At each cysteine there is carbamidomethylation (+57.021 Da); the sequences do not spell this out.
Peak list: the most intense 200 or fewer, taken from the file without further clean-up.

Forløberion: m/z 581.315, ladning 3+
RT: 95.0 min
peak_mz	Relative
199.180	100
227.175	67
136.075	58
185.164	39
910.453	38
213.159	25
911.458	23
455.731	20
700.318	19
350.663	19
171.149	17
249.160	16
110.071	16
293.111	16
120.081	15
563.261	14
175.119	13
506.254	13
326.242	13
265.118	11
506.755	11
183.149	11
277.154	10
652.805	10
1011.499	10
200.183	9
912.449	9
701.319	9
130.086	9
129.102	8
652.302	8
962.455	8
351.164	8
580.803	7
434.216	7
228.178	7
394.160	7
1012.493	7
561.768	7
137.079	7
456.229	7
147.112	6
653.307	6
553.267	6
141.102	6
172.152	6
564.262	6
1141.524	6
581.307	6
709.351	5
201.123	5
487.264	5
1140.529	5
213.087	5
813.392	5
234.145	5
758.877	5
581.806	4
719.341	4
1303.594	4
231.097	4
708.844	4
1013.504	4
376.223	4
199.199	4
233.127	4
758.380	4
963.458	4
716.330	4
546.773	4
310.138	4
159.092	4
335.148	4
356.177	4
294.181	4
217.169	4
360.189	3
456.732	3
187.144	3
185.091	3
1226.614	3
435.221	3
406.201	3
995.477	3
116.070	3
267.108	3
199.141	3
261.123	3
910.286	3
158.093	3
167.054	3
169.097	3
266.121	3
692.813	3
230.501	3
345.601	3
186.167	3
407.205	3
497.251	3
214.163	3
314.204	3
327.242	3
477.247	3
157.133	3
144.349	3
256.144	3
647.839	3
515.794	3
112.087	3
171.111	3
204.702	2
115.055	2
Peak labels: imm. H = 110.071, imm. R-NH3 = 112.087, imm. Y = 136.075, imm. Y+i = 137.079, y1-NH3 = 158.093, y1 = 175.119, int(IV-CO) = 185.164, int(IV-CO)+i = 186.167, a2 = 199.180, a2+i = 200.183, int(ET-H2O) = 213.087, int(IV) = 213.159, int(IV)+i = 214.163, b2 = 227.175, b2+i = 228.178, int(ET) = 231.097, int(LY-CO) = 249.160, int(YE-CO) = 265.118, int(YE-CO)+i = 266.121, int(HE) = 267.108, int(LY) = 277.154, int(YE) = 293.111, b3 = 326.242, b3+i = 327.242, y2 = 335.148, y5(2+) = 350.663, y5(2+)+i = 351.164, int(VLY) = 376.223, int(YET) = 394.160, y3 = 434.216, y3+i = 435.221, y7(2+) = 455.731, y7(2+)+i = 456.229, y7(2+)+2i = 456.732, y8-H2O(2+) = 497.251, y8(2+) = 506.254, y8(2+)+i = 506.755, y9-H2O(2+) = 561.768, y4 = 563.261, y4+i = 564.262, y10(2+) = 652.302, y10(2+)+i = 652.805, y10(2+)+2i = 653.307, y5 = 700.318, y5+i = 701.319, y11(2+) = 708.844, y11(2+)+i = 709.351, y12(2+) = 758.380, y12(2+)+i = 758.877, y6 = 813.392, y7 = 910.453, y7+i = 911.458, y8 = 1011.499, y9 = 1140.529, y9+i = 1141.524, y10 = 1303.594
Putative IDs:
#1 IIVLYETPIHEVCR	0.99
Chemical formula: C79H128N20O22S; Intensity explained: 73%; Observed mass: 1740.923 Da

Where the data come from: Digestion protease: trypsin. Instrument: Q Exactive; fragmentation: HCD.